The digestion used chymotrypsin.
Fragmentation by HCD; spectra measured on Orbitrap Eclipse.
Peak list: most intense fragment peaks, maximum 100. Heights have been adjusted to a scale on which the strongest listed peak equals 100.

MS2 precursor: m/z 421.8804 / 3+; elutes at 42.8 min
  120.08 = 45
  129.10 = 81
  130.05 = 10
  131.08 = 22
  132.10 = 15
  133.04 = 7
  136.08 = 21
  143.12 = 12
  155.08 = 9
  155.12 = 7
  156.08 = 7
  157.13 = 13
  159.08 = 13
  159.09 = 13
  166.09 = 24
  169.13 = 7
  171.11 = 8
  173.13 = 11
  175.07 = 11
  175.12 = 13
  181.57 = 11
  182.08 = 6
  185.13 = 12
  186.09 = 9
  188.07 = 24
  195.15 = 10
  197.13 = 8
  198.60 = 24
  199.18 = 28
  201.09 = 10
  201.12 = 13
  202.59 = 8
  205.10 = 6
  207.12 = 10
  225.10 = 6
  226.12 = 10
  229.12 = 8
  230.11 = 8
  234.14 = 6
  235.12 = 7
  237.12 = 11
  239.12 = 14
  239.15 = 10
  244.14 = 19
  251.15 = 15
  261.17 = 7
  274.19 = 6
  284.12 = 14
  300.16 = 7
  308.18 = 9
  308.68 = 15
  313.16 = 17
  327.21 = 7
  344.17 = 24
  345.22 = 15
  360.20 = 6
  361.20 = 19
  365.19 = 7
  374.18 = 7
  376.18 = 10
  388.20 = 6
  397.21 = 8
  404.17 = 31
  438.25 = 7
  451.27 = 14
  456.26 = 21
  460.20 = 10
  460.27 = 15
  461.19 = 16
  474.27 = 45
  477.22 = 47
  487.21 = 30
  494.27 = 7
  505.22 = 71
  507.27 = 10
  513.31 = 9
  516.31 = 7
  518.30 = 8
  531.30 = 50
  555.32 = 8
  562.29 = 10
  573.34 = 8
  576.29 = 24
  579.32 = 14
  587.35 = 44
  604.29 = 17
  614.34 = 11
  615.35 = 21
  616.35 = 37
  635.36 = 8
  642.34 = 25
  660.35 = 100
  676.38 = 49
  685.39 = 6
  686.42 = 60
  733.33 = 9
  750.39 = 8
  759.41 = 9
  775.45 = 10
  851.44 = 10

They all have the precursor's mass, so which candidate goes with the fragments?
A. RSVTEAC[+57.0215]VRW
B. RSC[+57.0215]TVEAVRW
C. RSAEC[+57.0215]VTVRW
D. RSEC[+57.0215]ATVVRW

It is B, RSC[+57.0215]TVEAVRW. For the b and y ions, the match counts are 4 for A, 12 for B, 4 for C and 4 for D.

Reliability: very strong
Fragment ions:
mz,ion
133.04,imm C(cam)
159.09,imm W
202.59,b(3) 2+
205.10,y(1)
244.14,b(2)
300.16,int. VEA
327.21,int. AVR
344.17,y(2)-NH3
361.20,y(2)
376.18,a(3)
404.17,b(3)
456.26,int. EAVR
460.27,y(3)
477.22,a(4)
487.21,b(4)-H2O
505.22,b(4)
531.30,y(4)
576.29,a(5)
604.29,b(5)
642.34,y(5)-H2O
660.35,y(5)
733.33,b(6)
759.41,y(6)